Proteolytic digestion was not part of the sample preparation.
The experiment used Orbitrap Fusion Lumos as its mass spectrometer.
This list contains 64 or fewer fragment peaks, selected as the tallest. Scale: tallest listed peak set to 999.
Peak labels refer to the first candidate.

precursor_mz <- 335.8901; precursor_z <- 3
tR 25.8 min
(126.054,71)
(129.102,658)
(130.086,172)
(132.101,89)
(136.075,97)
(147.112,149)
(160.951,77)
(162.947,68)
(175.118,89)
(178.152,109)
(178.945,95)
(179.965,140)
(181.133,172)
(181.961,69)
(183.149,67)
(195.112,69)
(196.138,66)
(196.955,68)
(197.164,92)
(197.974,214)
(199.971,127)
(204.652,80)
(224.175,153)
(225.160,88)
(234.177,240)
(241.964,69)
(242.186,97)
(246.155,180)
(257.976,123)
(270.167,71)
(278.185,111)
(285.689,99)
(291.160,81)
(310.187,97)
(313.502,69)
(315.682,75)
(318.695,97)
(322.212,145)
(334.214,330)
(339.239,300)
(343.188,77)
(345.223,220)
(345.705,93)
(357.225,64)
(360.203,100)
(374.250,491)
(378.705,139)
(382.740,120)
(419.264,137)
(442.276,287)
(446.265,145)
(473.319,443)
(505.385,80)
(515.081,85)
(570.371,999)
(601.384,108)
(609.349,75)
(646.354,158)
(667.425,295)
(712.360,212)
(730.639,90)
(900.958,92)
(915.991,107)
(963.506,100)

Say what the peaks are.
147.112: y1, 374.250: y3, 473.319: y4, 570.371: y5, 285.689: y5^2, 667.425: y6, 334.214: y6^2, 382.740: y7^2, 242.186: b2, 339.239: b3, 129.102: y1-H2O, 130.086: y1-NH3, 357.225: y3-NH3, 224.175: b2-H2O, 225.160: b2-NH3, 322.212: b3-NH3, 419.264: b4-NH3, 195.112: int. PP

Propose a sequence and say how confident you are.
KLPPPVARK
How sure: 99%

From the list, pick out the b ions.
b2 and b3.

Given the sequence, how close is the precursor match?
The error is -1.0 ppm, given a calculated m/z of 335.8904.